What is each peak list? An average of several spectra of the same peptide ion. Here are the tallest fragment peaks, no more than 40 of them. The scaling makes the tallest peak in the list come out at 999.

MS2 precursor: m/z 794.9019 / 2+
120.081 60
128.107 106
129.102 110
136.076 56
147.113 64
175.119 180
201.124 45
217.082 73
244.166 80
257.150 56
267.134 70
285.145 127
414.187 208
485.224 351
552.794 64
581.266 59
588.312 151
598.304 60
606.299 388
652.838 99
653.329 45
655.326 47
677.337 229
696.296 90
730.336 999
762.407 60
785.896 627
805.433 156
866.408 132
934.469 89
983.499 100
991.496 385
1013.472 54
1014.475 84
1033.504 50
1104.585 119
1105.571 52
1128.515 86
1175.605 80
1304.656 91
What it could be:
- (ac)-IEEALGEKAPYNGR | 99%
Chemical formula: C69H109N19O24; Theoretical neutral mass: 1587.7893 Da; Share of listed intensity explained: 66%; Bonds covered: 9 of 13; From protein: Enolase (eno, P0A6P9); Protein positions: 412-425; Residues the ladder does not order: I1-E2, P10-G13
Marked peaks: 128.107 a1 | 136.076 imm(Y) | 175.119 y1 | 257.150 a2 | 267.134 b2-18 | 285.145 b2 | 414.187 b3 | 485.224 b4 | 552.794 y10^2+ | 588.312 y11^2+ | 598.304 b5 | 606.299 y5 | 652.838 y12^2+ | 653.329 y12^2+ M+1 | 655.326 b6 | 677.337 y6 | 785.896 parent-18^2+ | 805.433 y7 | 934.469 y8 | 983.499 b9 | 991.496 y9 | 1104.585 y10 | 1105.571 y10 M+1 | 1175.605 y11 | 1304.656 y12

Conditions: In terms of species, the sample is from Escherichia coli. Peptide fragmentation: HCD.